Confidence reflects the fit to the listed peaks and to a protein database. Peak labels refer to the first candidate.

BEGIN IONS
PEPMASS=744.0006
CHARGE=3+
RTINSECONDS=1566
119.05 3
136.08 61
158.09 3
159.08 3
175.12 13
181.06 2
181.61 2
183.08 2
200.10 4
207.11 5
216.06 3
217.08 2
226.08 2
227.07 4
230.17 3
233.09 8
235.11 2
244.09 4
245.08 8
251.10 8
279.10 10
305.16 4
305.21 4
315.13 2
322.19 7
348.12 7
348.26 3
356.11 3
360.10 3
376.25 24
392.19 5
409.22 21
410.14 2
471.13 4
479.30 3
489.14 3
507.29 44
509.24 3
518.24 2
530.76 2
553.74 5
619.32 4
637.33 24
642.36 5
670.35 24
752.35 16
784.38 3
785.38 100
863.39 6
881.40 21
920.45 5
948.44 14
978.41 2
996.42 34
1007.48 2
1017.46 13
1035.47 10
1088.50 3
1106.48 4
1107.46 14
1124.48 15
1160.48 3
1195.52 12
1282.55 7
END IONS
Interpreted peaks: 136.08: imm(Y), 158.09: y1-NH3, 159.08: int(SA), 175.12: y1, 200.10: int(AQ), 207.11: int(SF-CO), 217.08: int(DE-CO), 227.07: int(DE-H2O), 233.09: int(YS-H2O), 235.11: int(SF), 244.09: int(QD), 245.08: int(DE), 251.10: int(YS), 279.10: int(YD), 305.16: y2-NH3, 305.21: cleaved tag, 315.13: int(AQD), 322.19: y2, 348.26: a1, 360.10: int(DED), 376.25: b1, 392.19: y3-NH3, 409.22: y3, 410.14: int(MYD), 479.30: a2, 489.14: int(DEDE), 507.29: b2, 553.74: y9-H2O 2+, 619.32: y5-H2O, 637.33: y5, 642.36: a3, 670.35: b3, 752.35: y6, 785.38: b4, 863.39: y7-H2O, 881.40: y7, 920.45: a5, 948.44: b5, 978.41: y8-H2O, 996.42: y8, 1007.48: a6, 1017.46: b6-H2O, 1035.47: b6, 1088.50: b7-H2O, 1106.48: y9-H2O, 1107.46: y9-NH3, 1124.48: y9, 1195.52: y10, 1282.55: y11
Likeliest peptide: [TMTpro]-AMYDYSAQDEDEVSFR
Confidence: 99%
Modified residues: a TMTpro tag on the N-terminus; Elemental formula: C90[13C]7H141N21[15N]2O35S; Calculated monoisotopic mass: 2228.9857 Da; Intensity explained: 93%; Bond coverage: 14 of 15; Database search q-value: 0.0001; Protein: Nebulette (NEBL, O76041); Location: 961-976; Measured neutral mass: 2228.980 Da; Residues the ladder does not order: E12-V13

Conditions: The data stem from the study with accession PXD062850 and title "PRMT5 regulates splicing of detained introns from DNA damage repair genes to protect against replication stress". The sample is from Homo sapiens. Recorded for this sample: material: Merkel cell carcinoma cells. Peptides were generated by digestion with trypsin. The instrument in this experiment was Orbitrap Eclipse; ions were fragmented by HCD.